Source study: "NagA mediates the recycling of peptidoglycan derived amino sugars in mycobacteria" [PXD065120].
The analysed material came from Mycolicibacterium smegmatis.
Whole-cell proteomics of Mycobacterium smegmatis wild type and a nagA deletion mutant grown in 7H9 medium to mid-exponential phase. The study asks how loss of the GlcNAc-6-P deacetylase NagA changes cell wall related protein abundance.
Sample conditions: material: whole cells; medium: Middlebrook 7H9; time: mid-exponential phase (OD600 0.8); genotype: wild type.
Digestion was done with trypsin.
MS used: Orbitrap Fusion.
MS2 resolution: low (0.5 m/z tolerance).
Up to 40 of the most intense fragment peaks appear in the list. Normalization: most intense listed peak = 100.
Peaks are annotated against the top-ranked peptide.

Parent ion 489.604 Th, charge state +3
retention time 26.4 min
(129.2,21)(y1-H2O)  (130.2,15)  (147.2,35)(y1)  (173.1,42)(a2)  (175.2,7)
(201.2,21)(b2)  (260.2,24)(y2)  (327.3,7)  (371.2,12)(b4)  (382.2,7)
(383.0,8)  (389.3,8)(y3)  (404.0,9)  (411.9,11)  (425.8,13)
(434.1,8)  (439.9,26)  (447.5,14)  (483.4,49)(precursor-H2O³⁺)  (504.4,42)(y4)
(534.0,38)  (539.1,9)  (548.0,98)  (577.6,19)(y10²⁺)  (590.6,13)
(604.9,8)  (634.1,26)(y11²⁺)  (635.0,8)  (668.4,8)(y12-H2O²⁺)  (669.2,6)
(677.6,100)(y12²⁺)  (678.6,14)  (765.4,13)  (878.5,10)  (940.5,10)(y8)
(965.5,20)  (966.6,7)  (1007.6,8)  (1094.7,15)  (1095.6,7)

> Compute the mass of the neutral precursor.
The expression (m/z − 1.00728) × 3 evaluates to 1465.790 Da.

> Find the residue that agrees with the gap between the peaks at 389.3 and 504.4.
The gap amounts to 115.1; the matching residue is aspartate (D) at residue mass 115.0.

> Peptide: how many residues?
It has 13 residues.

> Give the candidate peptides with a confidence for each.
ISLGRPTTHDEIK (prob. 99%)

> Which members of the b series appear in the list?
b2 and b4.

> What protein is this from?
NifS-like class-V aminotransferase, probable cysteine desulfurase (MSMEI_1207, I7FFP2), residues 350 to 362.